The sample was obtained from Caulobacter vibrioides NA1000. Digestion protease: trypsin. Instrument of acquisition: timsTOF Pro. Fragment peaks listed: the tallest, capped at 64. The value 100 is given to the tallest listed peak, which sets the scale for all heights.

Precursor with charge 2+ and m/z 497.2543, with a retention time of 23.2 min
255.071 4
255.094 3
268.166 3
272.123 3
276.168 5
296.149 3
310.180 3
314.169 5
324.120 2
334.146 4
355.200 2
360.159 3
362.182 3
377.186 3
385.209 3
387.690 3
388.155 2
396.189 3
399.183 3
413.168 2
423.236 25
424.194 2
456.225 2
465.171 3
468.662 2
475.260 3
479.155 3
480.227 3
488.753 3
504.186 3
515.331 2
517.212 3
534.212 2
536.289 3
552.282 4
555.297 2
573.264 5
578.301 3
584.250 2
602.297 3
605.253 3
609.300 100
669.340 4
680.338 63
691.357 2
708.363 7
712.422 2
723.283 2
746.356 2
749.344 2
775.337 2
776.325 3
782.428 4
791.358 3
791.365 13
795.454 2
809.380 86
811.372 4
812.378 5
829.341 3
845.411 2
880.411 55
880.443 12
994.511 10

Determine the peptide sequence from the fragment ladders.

The 2+ precursor at m/z 497.2543 corresponds to a neutral mass of 992.494 Da.

The y ladder begins at 19.018 (water plus a proton) and is read from the C-terminus:
y2 276.168: +257.150 = a gap that may be E + K, or R + T (this step gives no order)
y3 423.236: +147.068 = F
y4 552.282: +129.046 = E
y5 609.300: +57.018 = G
y6 680.338: +71.038 = A
y7 809.380: +129.042 = E
y8 880.411: +71.031 = A
Going from the last y ion to the whole peptide (MH+): 113.09 = L/I

b ions in order from the N-terminus, measured from a proton (1.007):
b? 314.169: +313.162 = a gap, not read here
b? 385.209: +71.040 = A

Combined: LAEAGEF[257.150]. These steps give only the mass of each gap. Read L as L or I.

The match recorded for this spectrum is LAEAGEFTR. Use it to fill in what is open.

TR accounts for the 257.150 gap (calc. 257.149).
Peptide mass: 992.493 Da (calculated).

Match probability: 99%
Annotated peaks: AEA internal at 272.123 | y2 at 276.168 | y5-H2O++ at 296.149 | b3 at 314.169 | b4 at 385.209 | y7-H2O++ at 396.189 | y3 at 423.236 | y4 at 552.282 | y5 at 609.300 | y6 at 680.338 | y7-H2O at 791.365 | y7 at 809.380 | y8 at 880.411